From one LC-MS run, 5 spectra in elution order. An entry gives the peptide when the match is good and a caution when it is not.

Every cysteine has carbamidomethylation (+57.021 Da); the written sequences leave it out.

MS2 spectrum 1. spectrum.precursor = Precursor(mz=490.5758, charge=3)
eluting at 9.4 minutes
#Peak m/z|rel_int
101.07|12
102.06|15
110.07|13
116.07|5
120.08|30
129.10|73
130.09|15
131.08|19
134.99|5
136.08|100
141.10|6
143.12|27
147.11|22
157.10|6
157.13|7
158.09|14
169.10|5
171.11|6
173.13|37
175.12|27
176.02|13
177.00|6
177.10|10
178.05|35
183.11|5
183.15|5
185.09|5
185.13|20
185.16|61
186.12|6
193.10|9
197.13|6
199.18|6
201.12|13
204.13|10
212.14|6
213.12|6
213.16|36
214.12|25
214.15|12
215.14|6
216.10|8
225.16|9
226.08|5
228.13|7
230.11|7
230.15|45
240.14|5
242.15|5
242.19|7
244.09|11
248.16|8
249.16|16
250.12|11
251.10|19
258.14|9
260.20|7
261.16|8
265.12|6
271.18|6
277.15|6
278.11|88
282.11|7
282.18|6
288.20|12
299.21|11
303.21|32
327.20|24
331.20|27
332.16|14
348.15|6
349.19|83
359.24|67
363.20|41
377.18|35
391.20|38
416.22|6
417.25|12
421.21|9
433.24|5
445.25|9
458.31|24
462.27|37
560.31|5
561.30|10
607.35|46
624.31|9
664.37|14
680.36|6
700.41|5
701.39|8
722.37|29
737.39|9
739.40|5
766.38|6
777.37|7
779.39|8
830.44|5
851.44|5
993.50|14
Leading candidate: no confident match

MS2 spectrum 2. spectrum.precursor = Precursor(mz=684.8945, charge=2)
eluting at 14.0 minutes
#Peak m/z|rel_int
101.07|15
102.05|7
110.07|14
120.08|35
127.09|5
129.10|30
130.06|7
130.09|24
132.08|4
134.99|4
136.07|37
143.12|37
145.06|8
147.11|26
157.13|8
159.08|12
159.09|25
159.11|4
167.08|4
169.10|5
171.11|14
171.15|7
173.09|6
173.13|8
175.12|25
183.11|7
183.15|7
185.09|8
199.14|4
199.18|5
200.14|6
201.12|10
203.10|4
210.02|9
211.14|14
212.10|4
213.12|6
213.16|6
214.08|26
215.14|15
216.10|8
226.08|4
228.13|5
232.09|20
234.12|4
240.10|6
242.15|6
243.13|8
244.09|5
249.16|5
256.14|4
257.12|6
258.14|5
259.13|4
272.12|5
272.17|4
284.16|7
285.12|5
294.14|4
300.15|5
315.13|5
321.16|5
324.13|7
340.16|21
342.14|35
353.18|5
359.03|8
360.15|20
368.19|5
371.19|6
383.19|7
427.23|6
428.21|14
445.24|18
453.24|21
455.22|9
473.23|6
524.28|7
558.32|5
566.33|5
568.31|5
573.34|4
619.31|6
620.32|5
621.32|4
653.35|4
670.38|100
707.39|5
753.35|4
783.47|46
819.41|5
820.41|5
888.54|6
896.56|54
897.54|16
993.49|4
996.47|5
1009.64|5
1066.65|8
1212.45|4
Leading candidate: SGSAGILLPNQLAK (confident, 99%)
Peak annotations: {"670.38": "y6", "896.56": "y8", "783.47": "y7", "342.14": "b5-H2O", "129.10": "y1-H2O", "214.08": "b3-H2O", "147.11": "y1", "130.09": "y1-NH3", "340.16": "int(PNQ)", "453.24": "int(LPNQ)", "360.15": "b5", "232.09": "b3", "445.24": "a6", "101.07": "immonium Q", "201.12": "y2-NH3", "455.22": "b6-H2O", "1066.65": "y10", "145.06": "b2", "216.10": "int(GSA)", "524.28": "int(PNQLA)", "473.23": "b6", "427.23": "int(NQLA)", "200.14": "y2-H2O", "242.15": "int(AGI)", "285.12": "b4-H2O", "1009.64": "y9", "568.31": "b7-H2O", "573.34": "y5", "653.35": "y6-NH3"}

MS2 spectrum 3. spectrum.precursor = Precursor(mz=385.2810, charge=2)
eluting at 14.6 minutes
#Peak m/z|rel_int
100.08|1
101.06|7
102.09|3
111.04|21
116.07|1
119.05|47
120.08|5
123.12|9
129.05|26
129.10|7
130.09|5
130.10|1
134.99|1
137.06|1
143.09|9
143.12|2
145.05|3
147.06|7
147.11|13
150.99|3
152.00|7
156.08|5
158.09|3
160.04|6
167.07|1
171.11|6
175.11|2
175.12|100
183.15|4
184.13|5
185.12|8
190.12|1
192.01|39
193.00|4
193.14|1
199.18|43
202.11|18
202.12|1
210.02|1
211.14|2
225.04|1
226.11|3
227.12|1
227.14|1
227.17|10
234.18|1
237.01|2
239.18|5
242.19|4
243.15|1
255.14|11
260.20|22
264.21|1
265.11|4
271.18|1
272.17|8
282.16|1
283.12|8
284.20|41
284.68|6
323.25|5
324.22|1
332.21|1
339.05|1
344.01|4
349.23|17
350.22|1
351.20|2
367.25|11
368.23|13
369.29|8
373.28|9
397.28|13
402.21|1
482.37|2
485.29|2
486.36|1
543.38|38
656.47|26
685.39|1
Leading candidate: ILGIIIK (fairly confident, 90%)
Peak annotations: {"199.18": "a2", "284.20": "b3", "543.38": "y5", "656.47": "y6", "260.20": "y2", "147.11": "y1", "397.28": "b4", "227.17": "b2", "373.28": "y3", "369.29": "a4", "129.10": "y1-H2O", "130.09": "y1-NH3", "242.19": "y2-H2O", "486.36": "y4"}

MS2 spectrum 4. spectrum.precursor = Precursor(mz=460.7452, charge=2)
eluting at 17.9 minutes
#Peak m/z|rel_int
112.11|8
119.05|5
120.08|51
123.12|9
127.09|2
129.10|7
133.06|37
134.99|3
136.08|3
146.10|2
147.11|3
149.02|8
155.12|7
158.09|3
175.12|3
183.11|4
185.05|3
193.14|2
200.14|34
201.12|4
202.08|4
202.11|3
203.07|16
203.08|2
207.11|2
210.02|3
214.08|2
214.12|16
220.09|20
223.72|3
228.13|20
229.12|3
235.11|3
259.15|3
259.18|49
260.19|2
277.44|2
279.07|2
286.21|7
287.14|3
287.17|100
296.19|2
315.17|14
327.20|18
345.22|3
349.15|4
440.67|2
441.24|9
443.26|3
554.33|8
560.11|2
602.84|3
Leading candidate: NIVNIFSN (fairly confident, 85%); alternatively another sequence or form (doubtful, 15%)
Peak annotations: {"120.08": "immonium F", "133.06": "y1", "200.14": "a2", "220.09": "y2", "228.13": "b2", "327.20": "b3", "214.12": "int(VN)", "203.07": "y2-NH3", "441.24": "b4", "554.33": "b5", "202.08": "y2-H2O", "349.15": "y3-H2O", "235.11": "int(FS)", "207.11": "int(FS-CO)"}

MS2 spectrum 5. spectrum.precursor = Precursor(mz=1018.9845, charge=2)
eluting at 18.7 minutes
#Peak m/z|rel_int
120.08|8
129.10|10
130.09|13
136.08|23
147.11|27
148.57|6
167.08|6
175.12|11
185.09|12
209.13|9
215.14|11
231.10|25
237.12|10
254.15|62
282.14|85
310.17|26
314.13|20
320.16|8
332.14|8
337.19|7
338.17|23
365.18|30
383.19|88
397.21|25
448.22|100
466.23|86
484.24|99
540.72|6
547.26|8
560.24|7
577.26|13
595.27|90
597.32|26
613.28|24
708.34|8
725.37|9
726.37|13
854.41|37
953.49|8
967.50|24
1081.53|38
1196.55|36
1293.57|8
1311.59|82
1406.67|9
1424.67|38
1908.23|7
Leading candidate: unidentified

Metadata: The study's record names Dictyostelium discoideum and Salmonella enterica subsp. enterica serovar Typhimurium str. 14028S. The study asks how the Salmonella Typhimurium effectors SopB and SifA remodel the Salmonella-containing vacuole in the amoeba Dictyostelium discoideum. Fractions enriched in the vacuoles were isolated from amoebae infected with wild-type, sopB or sifA bacteria and analysed by gel-fractionated shotgun proteomics. Recorded for this sample: fraction: gel slice 5. The peptides come from proteins digested with trypsin. For these measurements the instrument was Q Exactive and fragmentation was done by HCD.